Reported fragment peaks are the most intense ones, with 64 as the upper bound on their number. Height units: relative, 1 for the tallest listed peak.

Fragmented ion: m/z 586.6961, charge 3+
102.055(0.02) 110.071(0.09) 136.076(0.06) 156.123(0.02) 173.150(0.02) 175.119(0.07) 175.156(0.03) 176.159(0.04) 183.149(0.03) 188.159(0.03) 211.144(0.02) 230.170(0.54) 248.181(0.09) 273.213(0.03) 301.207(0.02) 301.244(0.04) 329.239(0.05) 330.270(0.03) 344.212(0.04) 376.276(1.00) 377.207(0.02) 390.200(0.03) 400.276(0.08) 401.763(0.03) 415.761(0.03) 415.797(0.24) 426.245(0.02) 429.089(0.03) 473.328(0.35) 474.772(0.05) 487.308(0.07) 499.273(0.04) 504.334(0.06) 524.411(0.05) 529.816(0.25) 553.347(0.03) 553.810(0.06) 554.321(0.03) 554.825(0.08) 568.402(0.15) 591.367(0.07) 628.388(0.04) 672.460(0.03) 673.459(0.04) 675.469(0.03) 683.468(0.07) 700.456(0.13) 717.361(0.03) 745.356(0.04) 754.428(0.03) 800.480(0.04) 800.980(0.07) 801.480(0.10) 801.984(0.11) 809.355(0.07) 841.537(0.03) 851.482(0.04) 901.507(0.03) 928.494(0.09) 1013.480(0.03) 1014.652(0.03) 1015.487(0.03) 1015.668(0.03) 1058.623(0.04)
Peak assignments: 376.276 [y1 +K[TMT6plex]], 415.797 [y3^2 +PK[TMT6plex]], 301.207 [b1 +[TMT6plex]-A], 400.276 [b2 +V], 628.388 [b4 +LD], 928.494 [b7 +AND], 273.213 [a1], 230.170 [whole tag]
Sequence: [TMT6plex]-AVLDANDPK[TMT6plex]K[TMT6plex]
Assignment confidence: 95%
Chemical formula: C70[13C]12H139N16[15N]3O22 | Calculated monoisotopic mass: 1757.0656 Da | Error: +0.5 ppm | Backbone bonds with an ion: 5 of 9 | Protein match: Sterol-4-alpha-carboxylate 3-dehydrogenase, decarboxylating (Nsdhl, Q5PPL3) | Residues: 171-180 | Measured neutral mass: 1757.066 Da | Order not fixed by the main ion series: L3-D4, A5-D7, P8-K9

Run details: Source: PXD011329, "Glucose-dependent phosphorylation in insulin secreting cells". Biological source: Rattus norvegicus. The sample: strain: INS-1E; material: cell lysate; medium: Krebs-Ringer bicarbonate HEPES buffer; multiplexed conditions: high glucose 16.7 mM and low glucose 2.5 mM at 5, 30 and 60 min. Peptides were produced with trypsin as the protease. Source instrument: LTQ Orbitrap Elite.